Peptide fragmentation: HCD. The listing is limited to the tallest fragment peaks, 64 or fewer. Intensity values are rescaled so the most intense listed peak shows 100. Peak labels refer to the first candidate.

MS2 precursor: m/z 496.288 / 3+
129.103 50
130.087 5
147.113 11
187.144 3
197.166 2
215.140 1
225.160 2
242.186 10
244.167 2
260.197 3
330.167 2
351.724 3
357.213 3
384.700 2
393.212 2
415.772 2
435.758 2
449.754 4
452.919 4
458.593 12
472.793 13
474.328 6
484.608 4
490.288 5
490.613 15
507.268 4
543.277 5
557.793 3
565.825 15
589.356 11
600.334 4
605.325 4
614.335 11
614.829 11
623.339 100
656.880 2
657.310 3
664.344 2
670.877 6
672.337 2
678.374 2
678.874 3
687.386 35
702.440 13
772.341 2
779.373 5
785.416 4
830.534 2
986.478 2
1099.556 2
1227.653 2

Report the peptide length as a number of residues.
13 amino acid residues.

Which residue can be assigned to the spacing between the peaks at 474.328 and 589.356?
gap=115.028; residue=aspartate (D); residue mass=115.027

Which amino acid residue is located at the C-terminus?
Lysine, K.

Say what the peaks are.
623.339 -> y11++, 129.103 -> y1-H2O, 687.386 -> y12++, 490.613 -> precursor-NH3+++, 565.825 -> y10++, 472.793 -> y8++, 702.440 -> y6, 458.593 -> y12+++, 614.829 -> y11-NH3++, 147.113 -> y1, 589.356 -> y5, 614.335 -> b11++, 242.186 -> b2, 670.877 -> b12++, 474.328 -> y4, 543.277 -> b5, 490.288 -> precursor-H2O+++, 130.087 -> y1-NH3, 449.754 -> b8++, 507.268 -> b9++, 785.416 -> b7, 605.325 -> b11-H2O++, 678.874 -> y12-NH3++, 357.213 -> b3, 260.197 -> y2, 557.793 -> b10++, 187.144 -> y3++, 351.724 -> y6++, 393.212 -> b7++, 225.160 -> b2-NH3, 330.167 -> int. LDT, 678.374 -> y12-H2O++, 1227.653 -> b11, 415.772 -> y7++, 384.700 -> b7-NH3++, 830.534 -> y7, 215.140 -> int. TL

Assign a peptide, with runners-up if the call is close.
{"LKDGENKLDTLIK": "99%"}